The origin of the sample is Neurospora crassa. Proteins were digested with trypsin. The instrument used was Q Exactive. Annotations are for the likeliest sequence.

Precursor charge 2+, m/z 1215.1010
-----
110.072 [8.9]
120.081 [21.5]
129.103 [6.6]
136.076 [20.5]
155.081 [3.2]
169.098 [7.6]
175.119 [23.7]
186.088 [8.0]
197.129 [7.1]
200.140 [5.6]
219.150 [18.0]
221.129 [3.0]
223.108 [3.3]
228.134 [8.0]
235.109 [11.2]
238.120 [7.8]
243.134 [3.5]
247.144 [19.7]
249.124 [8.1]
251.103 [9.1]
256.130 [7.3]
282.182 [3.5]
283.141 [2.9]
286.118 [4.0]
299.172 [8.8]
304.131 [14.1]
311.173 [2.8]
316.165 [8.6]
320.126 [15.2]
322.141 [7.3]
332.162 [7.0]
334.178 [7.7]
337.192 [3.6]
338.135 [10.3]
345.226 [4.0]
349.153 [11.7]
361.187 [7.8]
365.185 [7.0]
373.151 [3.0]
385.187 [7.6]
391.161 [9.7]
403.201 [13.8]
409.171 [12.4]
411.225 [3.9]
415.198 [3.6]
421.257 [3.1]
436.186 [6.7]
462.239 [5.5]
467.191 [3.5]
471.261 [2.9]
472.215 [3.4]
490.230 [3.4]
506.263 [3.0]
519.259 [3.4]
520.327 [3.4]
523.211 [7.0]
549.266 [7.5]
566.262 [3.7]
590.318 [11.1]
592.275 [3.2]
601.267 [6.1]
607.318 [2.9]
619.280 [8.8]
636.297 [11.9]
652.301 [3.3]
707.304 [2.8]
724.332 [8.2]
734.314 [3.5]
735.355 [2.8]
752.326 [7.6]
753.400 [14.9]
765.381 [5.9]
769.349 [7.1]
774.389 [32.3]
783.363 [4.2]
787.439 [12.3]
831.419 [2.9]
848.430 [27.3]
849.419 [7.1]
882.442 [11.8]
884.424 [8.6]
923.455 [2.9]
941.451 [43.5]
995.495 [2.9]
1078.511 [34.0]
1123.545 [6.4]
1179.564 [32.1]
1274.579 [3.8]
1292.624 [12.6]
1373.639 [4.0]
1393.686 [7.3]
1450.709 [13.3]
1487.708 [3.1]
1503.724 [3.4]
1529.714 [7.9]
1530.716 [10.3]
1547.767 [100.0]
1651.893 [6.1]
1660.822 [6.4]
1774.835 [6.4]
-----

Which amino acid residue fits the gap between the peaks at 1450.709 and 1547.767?
The separation is 97.058, consistent with proline (P) at residue mass 97.053.

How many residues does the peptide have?
23 amino acid residues.

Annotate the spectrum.
175.119 = y1 +R; 345.226 = y3 +AV; 590.318 = y6 +SSA; 753.400 = y7 +Y; 884.424 = y8 +M; 941.451 = y9 +G; 1078.511 = y10 +H; 1179.564 = y11 +T; 1292.624 = y12 +I; 1393.686 = y13 +T; 1450.709 = y14 +G; 1547.767 = y15 +P; 774.389 = y15(2+); 1660.822 = y16 +L; 923.455 = y18(2+) +AN; 247.144 = b2 +VF; 334.178 = b3 +S; 769.349 = b7; 882.442 = b8 +L; 1530.716 = y15-17; 765.381 = y15-18(2+); 316.165 = b3-18; 403.201 = b4-18; 566.262 = b5-18; 752.326 = b7-17; 219.150 = a2; 155.081 = internal PG; 186.088 = internal AN; 200.140 = internal NL-28; 223.108 = internal SY-28; 228.134 = internal NL; 235.109 = internal FS; 238.120 = internal PGT-18; 251.103 = internal SY; 256.130 = internal PGT; 299.172 = internal ANL; 304.131 = internal FSS-18; 320.126 = internal SSY-18; 322.141 = internal FSS; 338.135 = internal SSY; 349.153 = internal YAN; 409.171 = internal SSYA; 436.186 = internal SYAN; 607.318 = internal PGTITH; 110.072 = H immonium; 120.081 = F immonium; 136.076 = Y immonium

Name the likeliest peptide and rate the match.
VFSSYANLPGTITHGMYSSAAVR
Estimated confidence: 99%

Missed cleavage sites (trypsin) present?
None present.

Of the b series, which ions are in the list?
b2, b3, b7 and b8.

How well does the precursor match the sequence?
Calculated m/z 1215.0995 implies an error of +1.2 ppm.